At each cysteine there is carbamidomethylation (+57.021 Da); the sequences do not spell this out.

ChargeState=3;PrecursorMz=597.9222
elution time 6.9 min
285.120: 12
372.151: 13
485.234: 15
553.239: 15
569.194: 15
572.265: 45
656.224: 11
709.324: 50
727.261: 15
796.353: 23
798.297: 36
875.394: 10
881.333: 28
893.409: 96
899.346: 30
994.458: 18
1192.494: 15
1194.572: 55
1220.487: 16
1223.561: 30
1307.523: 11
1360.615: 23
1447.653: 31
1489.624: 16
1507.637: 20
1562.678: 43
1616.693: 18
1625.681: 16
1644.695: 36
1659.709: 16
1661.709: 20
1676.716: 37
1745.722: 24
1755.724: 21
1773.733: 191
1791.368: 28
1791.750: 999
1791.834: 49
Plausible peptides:
- N[Deamidated]NDSHSAATPSHSISHE (likely)
- NN[Deamidated]DSHSAATPSHSISHE (unlikely)
Observed mass: 1790.745 Da
Fragment ions, assuming the first:
285.120: 12 "y2"
372.151: 13 "y3"
485.234: 15 "y4"
553.239: 15 "none"
569.194: 15 "b5"
572.265: 45 "y5"
656.224: 11 "b6"
709.324: 50 "y6"
727.261: 15 "b7"
796.353: 23 "y7"
798.297: 36 "b8"
875.394: 10 "y8-H2O"
881.333: 28 "b9-H2O"
893.409: 96 "y8"
899.346: 30 "b9"
994.458: 18 "y9"
1192.494: 15 "a12"
1194.572: 55 "none"
1220.487: 16 "b12"
1223.561: 30 "y12"
1307.523: 11 "b13"
1360.615: 23 "y13"
1447.653: 31 "y14"
1489.624: 16 "b15-H2O"
1507.637: 20 "b15"
1562.678: 43 "y15"
1616.693: 18 "a16"
1625.681: 16 "none"
1644.695: 36 "b16"
1659.709: 16 "y16-NH3"
1661.709: 20 "none"
1676.716: 37 "y16"
1745.722: 24 "none"
1755.724: 21 "none"
1773.733: 191 "none"
1791.368: 28 "none"
1791.750: 999 "p"
1791.834: 49 "none"

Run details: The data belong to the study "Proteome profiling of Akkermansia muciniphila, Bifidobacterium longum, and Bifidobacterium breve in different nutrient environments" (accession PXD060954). Species: Akkermansia muciniphila ATCC BAA-835. The enzyme used for digestion was trypsin. Measured on timsTOF Pro.